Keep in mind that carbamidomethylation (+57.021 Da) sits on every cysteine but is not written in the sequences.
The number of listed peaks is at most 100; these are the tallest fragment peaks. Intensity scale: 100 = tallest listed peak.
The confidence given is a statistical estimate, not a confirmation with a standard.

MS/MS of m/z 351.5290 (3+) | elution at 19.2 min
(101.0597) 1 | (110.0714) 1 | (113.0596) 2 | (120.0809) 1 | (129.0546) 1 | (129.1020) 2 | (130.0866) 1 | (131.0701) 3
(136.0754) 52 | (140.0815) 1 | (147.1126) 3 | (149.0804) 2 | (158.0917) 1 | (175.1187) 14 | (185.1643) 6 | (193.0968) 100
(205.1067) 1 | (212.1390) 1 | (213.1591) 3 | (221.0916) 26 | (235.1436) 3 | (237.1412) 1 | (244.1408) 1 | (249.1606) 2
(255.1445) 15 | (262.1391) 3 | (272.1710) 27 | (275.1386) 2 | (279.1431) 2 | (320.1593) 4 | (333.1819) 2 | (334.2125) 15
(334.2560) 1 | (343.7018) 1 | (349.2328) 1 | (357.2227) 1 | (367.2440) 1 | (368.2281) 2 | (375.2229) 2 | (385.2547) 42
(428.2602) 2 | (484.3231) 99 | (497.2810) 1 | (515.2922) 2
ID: SRLASYLDK
ID confidence: 0.90
Calculated monoisotopic mass: 1051.5662 Da; Bond coverage: 7 of 8; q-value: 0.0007; Taxon: Homo sapiens; Observed mass: 1051.565 Da; Residues whose order the peaks leave open: S1-R2
Interpreted peaks: 129.1020 y_1-H2O | 130.0866 y_1-NH3 | 136.0754 Y immonium | 147.1126 y_1 | 244.1408 b_2 | 262.1391 y_2 | 357.2227 b_3 | 375.2229 y_3 | 428.2602 b_4 | 497.2810 b_5-H2O | 515.2922 b_5

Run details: The sample comes from Arabidopsis thaliana. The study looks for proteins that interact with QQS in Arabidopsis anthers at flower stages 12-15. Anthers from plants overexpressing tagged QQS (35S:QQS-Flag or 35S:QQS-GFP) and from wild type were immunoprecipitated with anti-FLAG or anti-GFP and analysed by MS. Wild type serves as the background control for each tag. Conditions of this sample: material: anthers; time: flower stage 12-15; genotype: wild type; extract: anti-GFP immunoprecipitation. The peptides result from digestion with trypsin. Instrument = LTQ; fragmentation = HCD.